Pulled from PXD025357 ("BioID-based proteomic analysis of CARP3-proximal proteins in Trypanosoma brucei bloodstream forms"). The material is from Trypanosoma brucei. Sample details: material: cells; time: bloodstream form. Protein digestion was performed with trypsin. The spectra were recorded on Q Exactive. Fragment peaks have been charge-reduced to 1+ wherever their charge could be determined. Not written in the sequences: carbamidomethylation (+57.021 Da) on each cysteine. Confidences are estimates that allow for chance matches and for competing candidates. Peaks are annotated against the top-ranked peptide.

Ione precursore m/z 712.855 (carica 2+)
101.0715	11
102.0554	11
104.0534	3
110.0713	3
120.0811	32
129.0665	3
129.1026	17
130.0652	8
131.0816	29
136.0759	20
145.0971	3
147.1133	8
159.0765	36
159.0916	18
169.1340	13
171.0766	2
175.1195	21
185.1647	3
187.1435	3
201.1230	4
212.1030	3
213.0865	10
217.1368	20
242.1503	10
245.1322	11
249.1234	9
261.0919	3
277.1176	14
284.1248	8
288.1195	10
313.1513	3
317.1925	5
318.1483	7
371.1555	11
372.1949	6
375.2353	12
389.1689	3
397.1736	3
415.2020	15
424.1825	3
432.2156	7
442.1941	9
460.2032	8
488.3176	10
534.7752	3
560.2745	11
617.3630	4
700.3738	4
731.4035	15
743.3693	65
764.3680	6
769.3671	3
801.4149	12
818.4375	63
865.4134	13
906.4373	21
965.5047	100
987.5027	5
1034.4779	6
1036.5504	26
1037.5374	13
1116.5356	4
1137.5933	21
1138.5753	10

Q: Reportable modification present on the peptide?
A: None to report.

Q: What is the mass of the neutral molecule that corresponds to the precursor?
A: 1423.695 Da, found by subtracting 1.00728 from the m/z and multiplying the difference by 2.

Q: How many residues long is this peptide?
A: 13 residues.

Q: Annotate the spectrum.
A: 175.1195 -> y1, 375.2353 -> y3, 488.3176 -> y4, 617.3630 -> y5, 731.4035 -> y6, 818.4375 -> y7, 965.5047 -> y8, 1036.5504 -> y9, 1137.5933 -> y10, 159.0765 -> b2, 288.1195 -> b3, 389.1689 -> b4, 460.2032 -> b5, 801.4149 -> y7-NH3, 371.1555 -> b4-H2O, 442.1941 -> b5-H2O, 131.0816 -> a2, 201.1230 -> internal IS, 102.0554 -> immonium E, 120.0811 -> immonium F

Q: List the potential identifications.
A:
#1 SAETAFSNEISLR [0.99]

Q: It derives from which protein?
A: EF-hand domain-containing protein (Tb11.01.3960, Q382W6), residues 34 to 46.